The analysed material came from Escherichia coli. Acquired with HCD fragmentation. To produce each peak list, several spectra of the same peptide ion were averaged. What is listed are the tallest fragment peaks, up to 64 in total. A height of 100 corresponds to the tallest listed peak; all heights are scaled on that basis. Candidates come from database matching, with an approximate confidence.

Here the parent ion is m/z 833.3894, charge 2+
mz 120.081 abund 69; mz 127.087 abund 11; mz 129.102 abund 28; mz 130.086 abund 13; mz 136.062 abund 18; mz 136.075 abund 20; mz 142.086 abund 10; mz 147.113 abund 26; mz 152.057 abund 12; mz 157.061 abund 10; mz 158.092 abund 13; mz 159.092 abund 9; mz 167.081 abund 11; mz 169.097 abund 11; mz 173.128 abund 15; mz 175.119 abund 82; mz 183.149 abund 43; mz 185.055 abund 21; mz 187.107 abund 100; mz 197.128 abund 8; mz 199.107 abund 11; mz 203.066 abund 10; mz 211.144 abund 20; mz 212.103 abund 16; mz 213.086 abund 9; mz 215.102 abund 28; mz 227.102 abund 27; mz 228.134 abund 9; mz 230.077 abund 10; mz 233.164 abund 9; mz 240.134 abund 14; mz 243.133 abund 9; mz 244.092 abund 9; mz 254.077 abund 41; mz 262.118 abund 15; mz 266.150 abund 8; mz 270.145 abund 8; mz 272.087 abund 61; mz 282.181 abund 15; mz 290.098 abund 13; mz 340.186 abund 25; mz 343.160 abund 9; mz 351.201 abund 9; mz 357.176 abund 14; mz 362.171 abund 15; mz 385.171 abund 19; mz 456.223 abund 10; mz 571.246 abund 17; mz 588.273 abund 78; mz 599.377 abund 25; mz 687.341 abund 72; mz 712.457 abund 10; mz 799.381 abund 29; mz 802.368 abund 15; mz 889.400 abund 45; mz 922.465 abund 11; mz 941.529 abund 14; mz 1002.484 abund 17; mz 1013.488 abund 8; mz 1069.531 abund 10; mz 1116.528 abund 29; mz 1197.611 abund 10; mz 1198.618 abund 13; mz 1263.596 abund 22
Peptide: DSSLFNLSDVPNSDR (prob. 99%)
Modified residues: none; Chemical formula: C69H108N20O28; Intensity explained: 54%; Residues the ladder does not order: D1-S2, P11-D14
Fragment assignments: 120.081 = Imm-F; 158.092 = y1-NH3+; 175.119 = y1+; 185.055 = b2-H2O+; 187.107 = internal DV-CO; 197.128 = internal VP; 203.066 = b2+; 212.103 = internal PN; 215.102 = internal DV; 228.134 = internal NL; 262.118 = internal FN; 272.087 = b3-H2O+; 290.098 = b3+; 385.171 = b4-H2O+; 571.246 = y5-NH3+; 588.273 = y5+; 687.341 = y6+; 802.368 = y7+; 889.400 = y8+; 1002.484 = y9+; 1116.528 = y10+; 1263.596 = y11+